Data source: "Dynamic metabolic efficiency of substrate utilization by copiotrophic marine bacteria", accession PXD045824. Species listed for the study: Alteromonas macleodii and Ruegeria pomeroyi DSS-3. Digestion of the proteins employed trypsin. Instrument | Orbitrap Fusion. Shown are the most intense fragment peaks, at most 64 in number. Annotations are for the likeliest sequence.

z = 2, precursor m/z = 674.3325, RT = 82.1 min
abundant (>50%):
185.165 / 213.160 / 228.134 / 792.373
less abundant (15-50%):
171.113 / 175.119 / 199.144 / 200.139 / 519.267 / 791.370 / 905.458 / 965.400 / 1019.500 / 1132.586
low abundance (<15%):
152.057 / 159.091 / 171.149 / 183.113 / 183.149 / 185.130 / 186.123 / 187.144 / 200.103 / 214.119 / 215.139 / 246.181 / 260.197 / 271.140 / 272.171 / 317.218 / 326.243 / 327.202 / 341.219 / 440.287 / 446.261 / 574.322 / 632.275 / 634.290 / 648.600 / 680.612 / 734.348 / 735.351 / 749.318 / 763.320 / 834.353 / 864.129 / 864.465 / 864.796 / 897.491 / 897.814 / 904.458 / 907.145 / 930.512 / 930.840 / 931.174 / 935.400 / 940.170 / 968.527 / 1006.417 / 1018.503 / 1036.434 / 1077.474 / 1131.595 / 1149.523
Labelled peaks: 171.149 (a_2+) | 175.119 (y_1+) | 199.144 (b_2+) | 272.171 (y_2+) | 632.275 (y_5+) | 763.320 (y_6+) | 834.353 (y_7+) | 965.400 (y_8+) | 1036.434 (y_9+) | 1149.523 (y_10+)
Sequence: VVIAMAMAC[+57.0215]EPR 90%
Modifications: carbamidomethylation on C9
Elemental formula: C56H98N16O16S3
Mass error: -0.3 ppm
Share of listed intensity explained: 13%
Backbone bonds with an ion: 8 of 11
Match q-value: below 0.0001
Measured neutral mass: 1346.650 Da
Order taken from the database: A8-E10
Probably mixed in: AAQAAWDDWGTR [z=2] - 271.140 (b_3+) | 519.267 (y_4+) | 634.290 (y_5+) | 749.318 (y_6+) | 935.400 (y_7+) | 1077.474 (y_9+)